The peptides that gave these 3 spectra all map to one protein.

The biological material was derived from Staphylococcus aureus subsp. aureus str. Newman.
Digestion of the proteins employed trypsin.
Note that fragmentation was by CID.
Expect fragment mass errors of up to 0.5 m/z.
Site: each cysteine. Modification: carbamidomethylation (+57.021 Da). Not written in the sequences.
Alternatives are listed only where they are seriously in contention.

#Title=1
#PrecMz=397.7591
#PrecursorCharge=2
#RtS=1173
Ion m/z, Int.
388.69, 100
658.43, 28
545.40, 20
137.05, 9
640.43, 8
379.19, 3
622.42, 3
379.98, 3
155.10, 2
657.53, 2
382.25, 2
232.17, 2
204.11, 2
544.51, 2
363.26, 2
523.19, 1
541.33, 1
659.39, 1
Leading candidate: K[Label:13C(6)15N(2)]LYGAVK[Label:13C(6)15N(2)] [firm]
Interpreted peaks: 137.05 (y(1)-18), 155.10 (y(1)), 232.17 (b(2)-18), 382.25 (y(4)), 388.69 (precursor-18(2+)), 541.33 (b(5)), 545.40 (y(5)), 622.42 (b(6)-18), 640.43 (b(6)), 658.43 (y(6)), 659.39 (y(6) M+1)

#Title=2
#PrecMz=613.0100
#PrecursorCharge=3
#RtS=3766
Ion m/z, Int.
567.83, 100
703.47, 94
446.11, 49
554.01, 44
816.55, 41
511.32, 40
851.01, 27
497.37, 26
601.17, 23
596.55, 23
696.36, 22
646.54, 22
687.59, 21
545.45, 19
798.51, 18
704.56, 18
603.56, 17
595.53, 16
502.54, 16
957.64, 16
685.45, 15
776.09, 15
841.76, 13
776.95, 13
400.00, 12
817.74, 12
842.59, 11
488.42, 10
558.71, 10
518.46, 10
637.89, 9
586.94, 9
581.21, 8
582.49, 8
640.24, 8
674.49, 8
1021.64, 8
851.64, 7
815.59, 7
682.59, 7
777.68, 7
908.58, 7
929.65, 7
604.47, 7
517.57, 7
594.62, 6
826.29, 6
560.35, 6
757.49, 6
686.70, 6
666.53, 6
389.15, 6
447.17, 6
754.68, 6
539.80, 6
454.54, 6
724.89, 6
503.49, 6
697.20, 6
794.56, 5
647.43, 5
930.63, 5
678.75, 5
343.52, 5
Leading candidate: K[Label:13C(6)15N(2)]AANK[Label:13C(6)15N(2)]DTYILGTVGGFR[Label:13C(6)15N(4)] [firm]
Interpreted peaks: 389.15 (y(3)), 400.00 (y(8)-18(2+)), 446.11 (y(4) or b(8)-18(2+)), 502.54 (b(9)-18(2+)), 511.32 (b(9)(2+)), 545.45 (y(5)), 567.83 (b(10)(2+) or y(16)(3+)), 596.55 (b(11)(2+)), 637.89 (b(12)-18(2+)), 646.54 (y(6)), 647.43 (y(6) M+1), 685.45 (y(7)-18), 687.59 (b(13)-18(2+)), 696.36 (b(13)(2+)), 703.47 (y(7)), 704.56 (y(7) M+1), 815.59 (y(15)(2+)), 816.55 (y(8)), 817.74 (y(8) M+1), 851.01 (y(16)(2+)), 908.58 (b(8)), 929.65 (y(9)), 1021.64 (b(9))

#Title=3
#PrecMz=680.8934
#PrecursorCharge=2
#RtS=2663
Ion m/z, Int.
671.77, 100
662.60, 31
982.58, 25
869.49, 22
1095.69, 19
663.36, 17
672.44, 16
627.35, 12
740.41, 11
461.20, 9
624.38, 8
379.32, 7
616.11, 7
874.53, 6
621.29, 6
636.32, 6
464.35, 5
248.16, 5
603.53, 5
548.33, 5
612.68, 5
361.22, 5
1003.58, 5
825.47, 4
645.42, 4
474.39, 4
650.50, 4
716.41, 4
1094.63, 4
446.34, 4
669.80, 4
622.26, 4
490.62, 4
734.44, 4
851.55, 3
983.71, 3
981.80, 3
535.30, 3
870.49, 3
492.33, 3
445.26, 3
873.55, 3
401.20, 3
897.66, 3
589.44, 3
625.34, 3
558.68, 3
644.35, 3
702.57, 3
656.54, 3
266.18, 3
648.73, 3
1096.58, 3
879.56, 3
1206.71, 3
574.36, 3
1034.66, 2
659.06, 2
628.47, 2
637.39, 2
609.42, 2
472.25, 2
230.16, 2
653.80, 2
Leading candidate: EK[Label:13C(6)15N(2)]IIEIYHATK[Label:13C(6)15N(2)] [firm]
Interpreted peaks: 248.16 (b(2)-18), 266.18 (b(2)), 361.22 (b(3)-18), 379.32 (b(3)), 446.34 (y(4)-18), 474.39 (b(4)-18), 492.33 (b(4)), 548.33 (y(9)(2+)), 609.42 (y(5)-18), 627.35 (y(5)), 628.47 (y(5) M+1), 671.77 (precursor-18(2+)), 716.41 (b(6)-18), 734.44 (b(6)), 740.41 (y(6)), 851.55 (y(7)-18), 869.49 (y(7)), 870.49 (y(7) M+1), 879.56 (b(7)-18), 897.66 (b(7)), 982.58 (y(8)), 983.71 (y(8) M+1), 1034.66 (b(8)), 1095.69 (y(9)), 1096.58 (y(9) M+1), 1206.71 (b(10))

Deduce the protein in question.
5-methyltetrahydrofolate-homocysteine methyltransferase (metH, A0A0H3KAS5).

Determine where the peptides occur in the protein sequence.
KAANKDTYILGTVGGFR (92-108), KLYGAVK (474-480), EKIIEIYHATK (502-512).

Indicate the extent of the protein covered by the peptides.
6% of the sequence (35 out of 613 residues).